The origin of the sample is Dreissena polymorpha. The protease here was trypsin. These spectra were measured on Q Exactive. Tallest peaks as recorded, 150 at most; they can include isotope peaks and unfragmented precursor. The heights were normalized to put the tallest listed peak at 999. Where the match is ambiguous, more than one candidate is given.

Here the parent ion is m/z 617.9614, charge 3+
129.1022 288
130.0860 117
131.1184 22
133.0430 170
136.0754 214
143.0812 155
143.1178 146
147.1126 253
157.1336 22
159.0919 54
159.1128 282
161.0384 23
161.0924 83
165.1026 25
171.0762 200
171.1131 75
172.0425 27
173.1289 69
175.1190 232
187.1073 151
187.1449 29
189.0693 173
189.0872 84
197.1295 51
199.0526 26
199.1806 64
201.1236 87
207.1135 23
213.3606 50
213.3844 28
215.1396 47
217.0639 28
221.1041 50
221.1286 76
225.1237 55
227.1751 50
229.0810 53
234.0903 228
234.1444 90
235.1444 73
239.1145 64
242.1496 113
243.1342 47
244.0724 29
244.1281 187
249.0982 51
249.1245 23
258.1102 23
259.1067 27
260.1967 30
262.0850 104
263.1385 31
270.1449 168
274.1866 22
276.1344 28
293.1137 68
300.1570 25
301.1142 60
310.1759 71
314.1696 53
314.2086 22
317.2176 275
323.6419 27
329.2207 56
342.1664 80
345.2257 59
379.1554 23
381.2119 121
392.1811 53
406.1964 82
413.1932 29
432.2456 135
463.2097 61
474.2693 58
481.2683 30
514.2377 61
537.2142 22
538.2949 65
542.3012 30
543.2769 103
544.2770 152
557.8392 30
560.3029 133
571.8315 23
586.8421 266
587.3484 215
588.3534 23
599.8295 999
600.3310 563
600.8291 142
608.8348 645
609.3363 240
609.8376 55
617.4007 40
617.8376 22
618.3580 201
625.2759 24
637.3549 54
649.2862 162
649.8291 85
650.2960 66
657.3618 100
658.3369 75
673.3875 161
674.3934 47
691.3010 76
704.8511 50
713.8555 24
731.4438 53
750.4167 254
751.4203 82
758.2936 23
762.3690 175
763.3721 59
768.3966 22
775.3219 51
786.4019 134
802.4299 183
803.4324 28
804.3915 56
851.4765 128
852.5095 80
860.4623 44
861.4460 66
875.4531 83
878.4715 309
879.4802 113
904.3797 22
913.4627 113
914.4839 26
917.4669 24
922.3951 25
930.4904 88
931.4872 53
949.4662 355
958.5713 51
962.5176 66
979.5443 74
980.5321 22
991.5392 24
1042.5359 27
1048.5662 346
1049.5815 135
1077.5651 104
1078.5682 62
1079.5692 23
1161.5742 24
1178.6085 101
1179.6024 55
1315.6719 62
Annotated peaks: y1-H2O 129.1022 | y1-NH3 130.0860 | a1 133.0430 | y1 147.1126 | y3++ 159.1128 | a2 234.0903 | b2-H2O 244.0724 | y2 260.1967 | b2 262.0850 | int. QDG 301.1142 | y3 317.2176 | b6-H2O++ 379.1554 | int. FQH 413.1932 | y4 432.2456 | int. TFQH 514.2377 | b4 537.2142 | y5-NH3 543.2769 | y5 560.3029 | y11-NH3++ 649.8291 | y11++ 658.3369 | y6 673.3875 | y6 M+1 674.3934 | y12-NH3++ 713.8555 | b6-NH3 758.2936 | b6 775.3219 | y7 802.4299 | y7 M+1 803.4324 | b7-H2O 904.3797 | y8-NH3 913.4627 | b7 922.3951 | y8 930.4904 | y8 M+1 931.4872 | y9 1077.5651 | y9 M+1 1078.5682 | y9 M+2 1079.5692 | y10-NH3 1161.5742 | y10 1178.6085 | y10 M+1 1179.6024 | y11 1315.6719
Proposed peptide: C[+57.0215]TFQHTFQELQDGLK (confident, 99%)
PTMs: carbamidomethylation on C1
Calculated mass: 1850.8621 Da
Mass error: +0.1 ppm
Intensity explained: 25%
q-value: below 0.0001
Taxon: Dreissena polymorpha
Measured neutral mass: 1850.862 Da
Looks chimeric with: SVGIQYLEAVR (2+), giving y1 175.1190 | b2 187.1073 | b3 244.1281 | y2 274.1866 | y3 345.2257 | y4 474.2693 | y5 587.3484 | y6 750.4167 | y7 878.4715